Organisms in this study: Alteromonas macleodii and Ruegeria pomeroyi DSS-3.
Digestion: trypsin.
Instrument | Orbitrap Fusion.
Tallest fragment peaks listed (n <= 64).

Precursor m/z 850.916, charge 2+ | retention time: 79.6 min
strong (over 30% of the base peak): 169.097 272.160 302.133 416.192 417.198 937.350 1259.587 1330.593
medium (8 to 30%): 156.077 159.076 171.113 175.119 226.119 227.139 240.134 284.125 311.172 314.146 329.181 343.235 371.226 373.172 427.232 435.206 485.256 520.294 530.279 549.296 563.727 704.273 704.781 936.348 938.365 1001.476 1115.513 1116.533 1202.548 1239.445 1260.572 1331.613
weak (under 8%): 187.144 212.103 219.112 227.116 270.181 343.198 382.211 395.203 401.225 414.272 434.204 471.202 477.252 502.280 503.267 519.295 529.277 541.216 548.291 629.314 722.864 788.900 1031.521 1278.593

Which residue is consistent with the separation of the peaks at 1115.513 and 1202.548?
Gap: 87.035 | Match: serine (S) | Residue mass: 87.032

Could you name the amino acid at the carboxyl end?
The residue is histidine (H).

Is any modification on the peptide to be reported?
No, none to report.

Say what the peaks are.
156.077: y1, 227.116: y2, 314.146: y3, 427.232: y4, 629.314: y6, 1001.476: y10, 1115.513: y12, 1202.548: y13, 1259.587: y14, 1330.593: y15, 159.076: b2, 272.160: b3, 371.226: b4, 343.235: a4, 212.103: int GGP, 270.181: int GLV, 373.172: int PSTS

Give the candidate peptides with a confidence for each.
TGLVAGSGGPSTSAMLSAH
Conf.: 99%
Lower-ranked matches: nothing close

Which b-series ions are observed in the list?
b2, b3 and b4.

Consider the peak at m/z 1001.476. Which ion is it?
You are looking at y10 at m/z 1001.476, which corresponds to the last 10 residues (PSTSAMLSAH), charge 1+.

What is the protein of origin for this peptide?
3-oxoacyl-[acyl-carrier-protein] synthase 1 (fabB, Q5LKE1, Ruegeria pomeroyi), residues 98 to 116.

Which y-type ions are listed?
y1, y2, y3, y4, y6, y10, y12, y13, y14 and y15.